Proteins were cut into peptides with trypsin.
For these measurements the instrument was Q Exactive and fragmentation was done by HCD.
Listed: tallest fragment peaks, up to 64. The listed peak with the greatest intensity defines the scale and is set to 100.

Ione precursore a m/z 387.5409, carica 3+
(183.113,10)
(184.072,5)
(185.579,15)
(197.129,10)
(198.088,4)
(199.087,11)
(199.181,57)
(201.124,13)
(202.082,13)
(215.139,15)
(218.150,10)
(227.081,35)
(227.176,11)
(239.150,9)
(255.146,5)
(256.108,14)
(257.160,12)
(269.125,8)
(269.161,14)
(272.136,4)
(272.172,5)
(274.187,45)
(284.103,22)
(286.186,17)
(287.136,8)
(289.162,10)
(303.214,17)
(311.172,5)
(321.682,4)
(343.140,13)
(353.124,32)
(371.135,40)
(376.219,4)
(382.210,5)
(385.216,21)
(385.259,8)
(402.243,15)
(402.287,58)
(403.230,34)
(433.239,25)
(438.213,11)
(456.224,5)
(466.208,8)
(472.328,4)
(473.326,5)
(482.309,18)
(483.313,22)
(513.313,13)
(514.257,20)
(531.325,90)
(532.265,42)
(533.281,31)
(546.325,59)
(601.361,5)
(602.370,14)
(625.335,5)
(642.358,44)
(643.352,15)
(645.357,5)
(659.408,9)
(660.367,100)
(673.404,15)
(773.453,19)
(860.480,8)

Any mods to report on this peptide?
None.

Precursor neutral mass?
Take the m/z, subtract 1.00728, multiply what remains by 3, and you get 1159.601 Da.

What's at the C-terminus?
K, that is, lysine.

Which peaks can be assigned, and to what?
y2 +RK = 303.214; y3 +V = 402.287; y4 +E = 531.325; y5 +E = 660.367; y6 +L = 773.453; y7 +S = 860.480; y2-NH3 = 286.186; y3-NH3 = 385.259; y4-H2O = 513.313; y4-H2O 2+ = 257.160; y5-H2O = 642.358; y5-H2O 2+ = 321.682; internal GGS-H2O = 184.072; internal GGS = 202.082

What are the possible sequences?
WGGSLEEVRK
Certainty: 0.99
Competing matches: -

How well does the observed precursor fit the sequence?
+2.0 ppm, based on a calculated m/z of 387.5401.

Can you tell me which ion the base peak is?
The ion at m/z 660.367 is y5, corresponding to the last 5 residues (EEVRK), charge 1+.

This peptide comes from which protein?
Uncharacterized protein (LMXM_25_1620, E9AXP2), residues 84 to 93.

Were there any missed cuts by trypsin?
1 (after R9).